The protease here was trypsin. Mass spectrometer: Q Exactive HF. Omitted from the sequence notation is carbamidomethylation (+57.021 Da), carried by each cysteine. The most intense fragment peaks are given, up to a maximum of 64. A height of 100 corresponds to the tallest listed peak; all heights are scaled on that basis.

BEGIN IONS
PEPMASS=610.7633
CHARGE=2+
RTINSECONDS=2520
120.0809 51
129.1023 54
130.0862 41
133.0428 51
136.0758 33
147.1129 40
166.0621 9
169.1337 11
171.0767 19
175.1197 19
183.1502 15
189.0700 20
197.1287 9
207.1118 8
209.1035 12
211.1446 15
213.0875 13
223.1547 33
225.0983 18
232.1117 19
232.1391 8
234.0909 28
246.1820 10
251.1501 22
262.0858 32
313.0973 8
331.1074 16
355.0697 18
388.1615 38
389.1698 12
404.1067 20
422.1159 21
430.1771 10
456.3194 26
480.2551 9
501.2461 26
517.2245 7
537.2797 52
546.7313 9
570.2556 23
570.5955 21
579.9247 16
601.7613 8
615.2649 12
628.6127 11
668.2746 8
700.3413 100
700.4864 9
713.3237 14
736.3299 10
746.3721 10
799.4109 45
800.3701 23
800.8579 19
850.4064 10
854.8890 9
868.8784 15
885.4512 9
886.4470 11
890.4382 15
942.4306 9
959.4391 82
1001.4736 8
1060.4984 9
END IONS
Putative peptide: CTCVYGFTGR - 0.99
Modifications: only the fixed ones | Chemical formula: C51H77N15O16S2 | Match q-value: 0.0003 | Stretches of unproven order: F7-T8
Peak assignments: 120.0809 imm. F, 133.0428 a1, 136.0758 imm. Y, 175.1197 y1, 232.1391 y2, 234.0909 a2, 262.0858 b2, 404.1067 b3-H2O, 422.1159 b3, 480.2551 y4, 537.2797 y5, 601.7613 precursor-H2O++, 700.3413 y6, 799.4109 y7, 959.4391 y8, 1060.4984 y9